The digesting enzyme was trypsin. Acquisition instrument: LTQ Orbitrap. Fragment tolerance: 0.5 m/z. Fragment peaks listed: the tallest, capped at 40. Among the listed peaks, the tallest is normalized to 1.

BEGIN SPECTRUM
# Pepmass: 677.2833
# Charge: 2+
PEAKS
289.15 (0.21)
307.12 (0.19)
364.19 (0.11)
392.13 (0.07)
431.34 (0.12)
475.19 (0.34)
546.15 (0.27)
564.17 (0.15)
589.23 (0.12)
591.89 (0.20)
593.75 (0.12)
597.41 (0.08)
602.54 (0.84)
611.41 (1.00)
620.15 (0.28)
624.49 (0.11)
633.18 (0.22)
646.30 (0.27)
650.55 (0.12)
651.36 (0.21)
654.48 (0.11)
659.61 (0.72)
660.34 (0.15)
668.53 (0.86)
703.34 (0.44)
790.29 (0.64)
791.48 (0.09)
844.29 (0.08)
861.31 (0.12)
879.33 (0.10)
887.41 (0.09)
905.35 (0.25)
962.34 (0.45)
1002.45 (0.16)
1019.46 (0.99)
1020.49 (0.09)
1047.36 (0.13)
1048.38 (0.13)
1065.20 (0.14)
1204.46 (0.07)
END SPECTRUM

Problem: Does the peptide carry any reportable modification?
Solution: None to report.

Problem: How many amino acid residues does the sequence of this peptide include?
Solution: The peptide has 14 residues.

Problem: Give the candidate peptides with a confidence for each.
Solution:
1. GGGYGGDSGGNWRN - secure, 99%

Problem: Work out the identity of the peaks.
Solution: 289.15 y(2), 307.12 a(4), 364.19 a(5), 392.13 b(5), 475.19 y(3), 546.15 b(7)-H2O, 564.17 b(7), 589.23 y(4), 591.89 y(11)++, 611.41 b(13)++ or y(12)-H2O++, 620.15 y(12)++, 633.18 b(8)-H2O, 646.30 y(5), 668.53 prec-H2O++, 703.34 y(6), 790.29 y(7), 791.48 y(7) isotope, 861.31 b(11)-H2O, 879.33 b(11), 887.41 y(8)-H2O, 905.35 y(8), 962.34 y(9), 1002.45 y(10)-NH3, 1019.46 y(10), 1020.49 y(10) isotope, 1047.36 b(12)-H2O, 1204.46 b(13)-NH3

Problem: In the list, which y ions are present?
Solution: y2, y3, y4, y5, y6, y7, y8, y9, y10, y11 and y12.

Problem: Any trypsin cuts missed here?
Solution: 1 found, after R13.

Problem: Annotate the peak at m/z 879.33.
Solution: mz=879.33; ion=b(11); description=the first 11 residues (GGGYGGDSGGN), charge 1+